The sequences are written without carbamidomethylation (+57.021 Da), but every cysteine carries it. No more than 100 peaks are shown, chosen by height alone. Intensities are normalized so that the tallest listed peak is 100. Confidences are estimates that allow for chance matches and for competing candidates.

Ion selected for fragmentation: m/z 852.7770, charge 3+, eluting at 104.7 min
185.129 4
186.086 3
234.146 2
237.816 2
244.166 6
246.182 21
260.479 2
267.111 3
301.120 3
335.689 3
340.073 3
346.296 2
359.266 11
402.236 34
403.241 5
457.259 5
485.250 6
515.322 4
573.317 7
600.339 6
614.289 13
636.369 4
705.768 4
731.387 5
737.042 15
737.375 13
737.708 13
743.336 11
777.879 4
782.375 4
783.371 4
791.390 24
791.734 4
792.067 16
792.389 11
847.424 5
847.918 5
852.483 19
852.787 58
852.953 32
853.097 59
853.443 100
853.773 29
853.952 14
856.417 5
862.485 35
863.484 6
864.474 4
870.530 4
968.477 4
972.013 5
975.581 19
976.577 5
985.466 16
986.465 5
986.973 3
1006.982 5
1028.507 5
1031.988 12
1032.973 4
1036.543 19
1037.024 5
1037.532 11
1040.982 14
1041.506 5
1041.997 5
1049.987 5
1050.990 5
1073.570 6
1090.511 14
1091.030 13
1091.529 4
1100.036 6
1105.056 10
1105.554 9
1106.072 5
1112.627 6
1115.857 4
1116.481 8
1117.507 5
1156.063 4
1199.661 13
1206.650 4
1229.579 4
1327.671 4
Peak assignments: 862.485 (y8); 246.182 (y2); 1036.543 (y18^2+); 975.581 (y9); 985.466 (b8); 737.042 (y19^3+); 1090.511 (b19-18^2+); 1040.982 (b18-18^2+); 1091.030 (b19-17^2+); 737.375 (y19^3+ 13C); 1199.661 (y11); 737.708 (y19^3+ 13C2); 614.289 (b5); 743.336 (b6); 359.266 (y3); 1105.056 (y19^2+); 1105.554 (y19^2+ 13C); 1116.481 (b9); 1112.627 (y10); 863.484 (y8 13C); 485.250 (b4); 600.339 (y11^2+); 986.465 (b8 13C); 1049.987 (b18^2+); 856.417 (b7); 972.013 (y17^2+); 976.577 (y9 13C); 457.259 (a4); 1229.579 (b10); 782.375 (b13-18^2+); 1156.063 (b20^2+); 185.129 (b2); 1091.529 (b19-17^2+ 13C); 267.111 (HE internal)
Call: ALYHEEIEMLQSHISETSVIVK - 99%
PTMs: none; Formula: C113H182N28O37S; Precursor mass error: +5.9 ppm; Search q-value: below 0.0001; Protein: Keratin, type II cuticular Hb4 (Krt84, Q99M73); Residues: 308-329; Protein's organism: Mus musculus; Measured neutral mass: 2555.309 Da; Order not fixed by the main ion series: A1-L2, S15-S18, V21-K22

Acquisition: Sample species: Mus musculus. Recorded for this sample: strain: CT26; tumor type: colorectal cancer; extract: membrane-enriched fraction. The protease used was trypsin. Spectra from Q Exactive, fragmentation method HCD.